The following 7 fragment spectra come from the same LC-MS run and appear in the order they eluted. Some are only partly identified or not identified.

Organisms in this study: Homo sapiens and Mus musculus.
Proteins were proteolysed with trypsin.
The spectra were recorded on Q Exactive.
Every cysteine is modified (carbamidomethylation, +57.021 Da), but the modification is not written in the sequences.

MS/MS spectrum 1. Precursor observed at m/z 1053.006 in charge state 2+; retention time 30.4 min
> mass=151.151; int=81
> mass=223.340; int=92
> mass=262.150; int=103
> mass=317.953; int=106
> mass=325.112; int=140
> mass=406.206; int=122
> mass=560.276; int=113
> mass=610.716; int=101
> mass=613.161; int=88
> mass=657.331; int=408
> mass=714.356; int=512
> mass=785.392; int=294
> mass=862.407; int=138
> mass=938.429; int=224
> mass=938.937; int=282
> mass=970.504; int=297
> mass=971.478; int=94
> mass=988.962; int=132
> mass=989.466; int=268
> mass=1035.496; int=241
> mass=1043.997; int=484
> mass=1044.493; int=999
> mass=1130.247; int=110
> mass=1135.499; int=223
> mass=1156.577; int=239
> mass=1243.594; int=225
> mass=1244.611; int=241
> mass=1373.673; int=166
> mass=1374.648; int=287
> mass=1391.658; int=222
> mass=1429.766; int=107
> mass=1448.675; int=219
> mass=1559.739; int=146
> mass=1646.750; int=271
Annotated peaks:
262.150: y_2
406.206: y_4
560.276: y_6
657.331: y_7
714.356: y_8
785.392: y_9
970.504: y_11
1156.577: y_13
1243.594: y_14
1374.648: y_15
1559.739: y_17
1646.750: y_18
938.429: y_20++
988.962: y_21++
862.407: b_8
1135.499: b_11
1391.658: b_14
1448.675: b_15
1373.673: b_14-H2O
1043.997: precursor-H2O++
1044.493: precursor-NH3++
938.937: y_20++ isotope
989.466: y_21++ isotope
Rank 1: KTTQSGQMSGEGKAGPPGGSSR
Est. probability: 99%
Runners-up: none
Formula: C83H141N29O33S; Share of listed intensity explained: 82%; Protein: Cleavage and polyadenylation specificity factor subunit 6 (CPSF6, Q16630); Measured neutral mass: 2103.997 Da

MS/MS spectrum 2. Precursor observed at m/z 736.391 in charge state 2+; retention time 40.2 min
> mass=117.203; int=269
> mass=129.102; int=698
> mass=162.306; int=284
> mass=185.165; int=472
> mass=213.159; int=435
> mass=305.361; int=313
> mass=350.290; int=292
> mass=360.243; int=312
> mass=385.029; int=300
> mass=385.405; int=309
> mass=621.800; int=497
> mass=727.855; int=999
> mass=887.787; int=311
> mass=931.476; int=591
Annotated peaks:
931.476: y_8
Rank 1: KLMAPGCEPLTVR
Est. probability: 60%
Runners-up: other, probability 40%
Measured neutral mass: 1470.767 Da

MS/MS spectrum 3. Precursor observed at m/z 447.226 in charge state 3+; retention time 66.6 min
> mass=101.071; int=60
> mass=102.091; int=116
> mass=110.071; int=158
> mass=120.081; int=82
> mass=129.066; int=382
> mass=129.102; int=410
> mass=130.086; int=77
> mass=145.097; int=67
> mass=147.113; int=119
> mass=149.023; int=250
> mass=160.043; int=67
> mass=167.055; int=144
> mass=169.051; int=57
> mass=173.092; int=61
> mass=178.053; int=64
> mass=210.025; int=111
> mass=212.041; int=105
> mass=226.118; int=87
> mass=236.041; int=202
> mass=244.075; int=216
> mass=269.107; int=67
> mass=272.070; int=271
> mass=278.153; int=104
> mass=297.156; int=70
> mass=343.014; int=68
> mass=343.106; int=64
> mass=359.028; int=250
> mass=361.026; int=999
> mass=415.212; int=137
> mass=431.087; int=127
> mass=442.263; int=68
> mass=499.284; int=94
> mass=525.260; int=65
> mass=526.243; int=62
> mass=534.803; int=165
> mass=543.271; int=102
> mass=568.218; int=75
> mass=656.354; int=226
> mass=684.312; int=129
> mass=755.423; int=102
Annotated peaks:
147.113: y_1
278.153: y_2
415.212: y_3
543.271: y_4
656.354: y_5
755.423: y_6
442.263: y_7++
499.284: y_8++
534.803: y_9++
272.070: b_2
343.106: b_3
684.312: b_6
129.102: y_1-H2O
130.086: y_1-NH3
525.260: y_4-H2O
526.243: y_4-NH3
568.218: b_5-NH3
244.075: a_2
101.071: Imm-Q
110.071: Imm-H
Rank 1: (pyro)-QCANKVLQHMK
Est. probability: 99%
Runners-up: none
Formula: C56H94N18O16S2; Share of listed intensity explained: 44%; Measured neutral mass: 1338.656 Da

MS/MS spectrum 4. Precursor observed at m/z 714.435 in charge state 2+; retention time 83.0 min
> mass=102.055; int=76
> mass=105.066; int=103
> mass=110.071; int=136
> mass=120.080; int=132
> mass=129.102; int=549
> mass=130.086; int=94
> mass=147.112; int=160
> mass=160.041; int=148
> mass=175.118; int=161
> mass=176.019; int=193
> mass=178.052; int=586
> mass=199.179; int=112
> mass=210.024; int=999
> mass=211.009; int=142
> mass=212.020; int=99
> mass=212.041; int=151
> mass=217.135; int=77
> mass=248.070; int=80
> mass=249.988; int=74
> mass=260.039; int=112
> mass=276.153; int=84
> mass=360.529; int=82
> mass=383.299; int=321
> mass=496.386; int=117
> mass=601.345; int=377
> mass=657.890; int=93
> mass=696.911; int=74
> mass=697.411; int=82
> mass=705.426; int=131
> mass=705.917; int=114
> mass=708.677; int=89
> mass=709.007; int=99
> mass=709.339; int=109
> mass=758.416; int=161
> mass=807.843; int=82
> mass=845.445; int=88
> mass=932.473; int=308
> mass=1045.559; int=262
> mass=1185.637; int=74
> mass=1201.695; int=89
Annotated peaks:
147.112: y_1
1201.695: y_10
601.345: y_10++
657.890: y_11++
845.445: b_7
129.102: y_1-H2O
130.086: y_1-NH3
199.179: a_2
705.426: precursor-H2O++
705.917: precursor-NH3++
Rank 1: ILPRSDYIIIPK
Est. probability: 90%
Runners-up: none
Formula: C68H114N16O17; Share of listed intensity explained: 26%; Protein: HMG domain-containing protein 3 (HMGXB3, Q12766); Measured neutral mass: 1426.855 Da

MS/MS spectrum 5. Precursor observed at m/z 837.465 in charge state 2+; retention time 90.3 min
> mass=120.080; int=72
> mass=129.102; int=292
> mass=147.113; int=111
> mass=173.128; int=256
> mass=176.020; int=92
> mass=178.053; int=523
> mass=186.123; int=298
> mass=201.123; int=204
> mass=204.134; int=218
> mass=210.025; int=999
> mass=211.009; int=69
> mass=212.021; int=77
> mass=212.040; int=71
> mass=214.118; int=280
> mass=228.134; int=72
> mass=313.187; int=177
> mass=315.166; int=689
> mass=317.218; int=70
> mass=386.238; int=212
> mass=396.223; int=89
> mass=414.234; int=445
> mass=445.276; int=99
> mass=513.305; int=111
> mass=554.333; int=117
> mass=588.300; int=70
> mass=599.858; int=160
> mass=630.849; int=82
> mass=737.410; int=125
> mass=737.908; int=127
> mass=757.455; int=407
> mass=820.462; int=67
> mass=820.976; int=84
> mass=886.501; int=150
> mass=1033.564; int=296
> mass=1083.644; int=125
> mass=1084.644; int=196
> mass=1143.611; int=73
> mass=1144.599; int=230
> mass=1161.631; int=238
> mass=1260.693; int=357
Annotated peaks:
147.113: y_1
204.134: y_2
317.218: y_3
445.276: y_5
757.455: y_8
886.501: y_9
1033.564: y_10
1161.631: y_11
1260.693: y_12
630.849: y_12++
737.410: y_14++
201.123: b_2
315.166: b_3
414.234: b_4
513.305: b_5
129.102: y_1-H2O
186.123: y_2-H2O
1143.611: y_11-H2O
1144.599: y_11-NH3
396.223: b_4-H2O
173.128: a_2
386.238: a_4
214.118: int. VN
228.134: int. VQ
313.187: int. VNV
554.333: int. PSKGAI
120.080: Imm-F
737.908: y_14++ isotope
Rank 1: TVNVVQFEPSKGAIGK
Est. probability: 99%
Runners-up: none
Formula: C75H124N20O23; Share of listed intensity explained: 70%; Protein: Glycine--tRNA ligase (GARS1, P41250); Measured neutral mass: 1672.915 Da

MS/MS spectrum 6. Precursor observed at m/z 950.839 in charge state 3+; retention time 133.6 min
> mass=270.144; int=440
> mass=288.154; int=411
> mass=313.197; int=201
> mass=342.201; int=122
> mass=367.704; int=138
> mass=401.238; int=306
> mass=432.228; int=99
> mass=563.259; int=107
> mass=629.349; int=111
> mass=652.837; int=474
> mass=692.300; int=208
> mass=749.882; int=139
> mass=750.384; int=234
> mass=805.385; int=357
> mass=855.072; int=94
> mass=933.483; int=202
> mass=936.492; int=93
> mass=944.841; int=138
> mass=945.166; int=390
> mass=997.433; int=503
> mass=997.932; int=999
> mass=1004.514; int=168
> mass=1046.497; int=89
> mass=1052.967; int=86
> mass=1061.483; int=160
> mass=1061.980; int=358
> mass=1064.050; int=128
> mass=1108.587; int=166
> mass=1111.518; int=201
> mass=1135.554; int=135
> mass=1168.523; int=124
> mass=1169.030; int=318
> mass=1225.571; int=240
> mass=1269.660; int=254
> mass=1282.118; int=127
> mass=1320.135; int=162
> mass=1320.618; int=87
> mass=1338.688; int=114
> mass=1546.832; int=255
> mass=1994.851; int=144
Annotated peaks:
367.704: y_6++
432.228: y_7++
652.837: y_11++
1064.050: y_19++
1269.660: y_23++
313.197: b_3
1108.587: b_11
1546.832: b_15
1338.688: b_25++
1046.497: y_9-NH3
944.841: precursor-H2O+++
945.166: precursor-NH3+++
342.201: int. IID
Rank 1: VGRPSNIGQAQPIIDQLAEEARAFNR
Est. probability: 90%
Runners-up: none
Formula: C122H200N40O39; Share of listed intensity explained: 28%; Measured neutral mass: 2849.495 Da

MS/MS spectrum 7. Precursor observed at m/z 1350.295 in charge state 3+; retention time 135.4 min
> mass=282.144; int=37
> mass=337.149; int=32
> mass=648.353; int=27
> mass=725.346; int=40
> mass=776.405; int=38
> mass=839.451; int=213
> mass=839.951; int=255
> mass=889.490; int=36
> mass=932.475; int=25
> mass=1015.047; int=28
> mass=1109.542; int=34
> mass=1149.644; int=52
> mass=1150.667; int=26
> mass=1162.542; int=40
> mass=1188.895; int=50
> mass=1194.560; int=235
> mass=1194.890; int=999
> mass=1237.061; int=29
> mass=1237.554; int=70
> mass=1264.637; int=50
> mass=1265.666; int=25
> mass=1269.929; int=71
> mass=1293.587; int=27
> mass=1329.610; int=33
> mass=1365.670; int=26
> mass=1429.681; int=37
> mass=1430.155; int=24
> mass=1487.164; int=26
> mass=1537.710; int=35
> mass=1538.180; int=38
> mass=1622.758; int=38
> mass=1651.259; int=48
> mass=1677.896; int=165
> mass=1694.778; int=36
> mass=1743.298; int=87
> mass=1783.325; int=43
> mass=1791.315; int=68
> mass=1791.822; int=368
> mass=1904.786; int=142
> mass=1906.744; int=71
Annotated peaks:
648.353: y_5
776.405: y_6
889.490: y_7
1149.644: y_9
1677.896: y_14
839.451: y_14++
932.475: y_16++
1237.061: y_21++
1293.587: y_22++
1791.315: y_33++
839.951: y_14++ isotope
1237.554: y_21++ isotope
Rank 1: (ac)-AEPQPPSGGLTDEAALSCCSDADPSTKDFLLQQTMLR
Est. probability: 90%
Runners-up: none
Formula: C169H270N46O63S3; Share of listed intensity explained: 27%; Protein: Lactoylglutathione lyase (GLO1, Q04760); Measured neutral mass: 4047.863 Da